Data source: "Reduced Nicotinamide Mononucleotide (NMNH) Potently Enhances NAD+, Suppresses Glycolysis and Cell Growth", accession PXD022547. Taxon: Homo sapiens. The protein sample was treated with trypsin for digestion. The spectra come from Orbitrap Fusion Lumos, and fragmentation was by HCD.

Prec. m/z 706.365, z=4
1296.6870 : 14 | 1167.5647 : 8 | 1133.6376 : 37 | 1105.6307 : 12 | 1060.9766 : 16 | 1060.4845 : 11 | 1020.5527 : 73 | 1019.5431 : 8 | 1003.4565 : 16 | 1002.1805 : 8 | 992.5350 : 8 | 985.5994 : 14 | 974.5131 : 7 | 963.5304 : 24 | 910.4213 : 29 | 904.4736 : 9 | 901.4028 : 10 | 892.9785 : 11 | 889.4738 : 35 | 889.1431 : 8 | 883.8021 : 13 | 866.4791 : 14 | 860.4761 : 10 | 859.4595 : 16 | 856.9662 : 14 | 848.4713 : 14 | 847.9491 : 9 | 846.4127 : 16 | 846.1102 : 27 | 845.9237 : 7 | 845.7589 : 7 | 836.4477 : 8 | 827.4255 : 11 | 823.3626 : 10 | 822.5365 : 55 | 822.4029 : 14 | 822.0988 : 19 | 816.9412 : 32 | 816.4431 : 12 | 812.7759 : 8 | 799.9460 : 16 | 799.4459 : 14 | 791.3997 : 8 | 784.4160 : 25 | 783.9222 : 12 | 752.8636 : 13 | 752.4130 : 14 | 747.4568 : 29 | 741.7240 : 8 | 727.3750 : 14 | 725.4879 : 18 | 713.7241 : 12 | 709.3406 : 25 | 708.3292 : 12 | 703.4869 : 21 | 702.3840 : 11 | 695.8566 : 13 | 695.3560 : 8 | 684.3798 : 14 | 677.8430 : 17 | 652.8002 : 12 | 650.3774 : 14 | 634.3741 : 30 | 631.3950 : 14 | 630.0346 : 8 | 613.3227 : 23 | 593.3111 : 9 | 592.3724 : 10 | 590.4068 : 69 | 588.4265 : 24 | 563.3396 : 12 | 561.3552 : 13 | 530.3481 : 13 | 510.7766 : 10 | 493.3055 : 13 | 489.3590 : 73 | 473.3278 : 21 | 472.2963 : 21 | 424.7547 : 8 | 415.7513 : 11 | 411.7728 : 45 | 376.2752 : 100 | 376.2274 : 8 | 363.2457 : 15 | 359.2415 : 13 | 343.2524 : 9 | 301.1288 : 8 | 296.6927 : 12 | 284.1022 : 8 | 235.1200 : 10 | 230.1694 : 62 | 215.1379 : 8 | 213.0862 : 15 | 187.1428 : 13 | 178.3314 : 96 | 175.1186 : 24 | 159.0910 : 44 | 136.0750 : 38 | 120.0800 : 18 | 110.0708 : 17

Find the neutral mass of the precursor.
Neutral mass = 4 × (m/z − 1.00728) = 2821.431 Da.

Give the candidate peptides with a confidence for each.
FTDDDK[TMT6plex]TDHLSWEWNLTIK[TMT6plex]
ID confidence: 99%

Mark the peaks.
376.2752 (y1), 489.3590 (y2), 590.4068 (y3), 703.4869 (y4), 652.8002 (b9++), 709.3406 (b10++), 752.8636 (b11++), 910.4213 (b13++), 1003.4565 (b14++), 1060.4845 (b15++), 985.5994 (y6-H2O), 493.3055 (y6-H2O++), 901.4028 (b13-H2O++), 110.0708 (H immonium), 120.0800 (F immonium), 159.0910 (W immonium), 230.1694 (cleaved tag)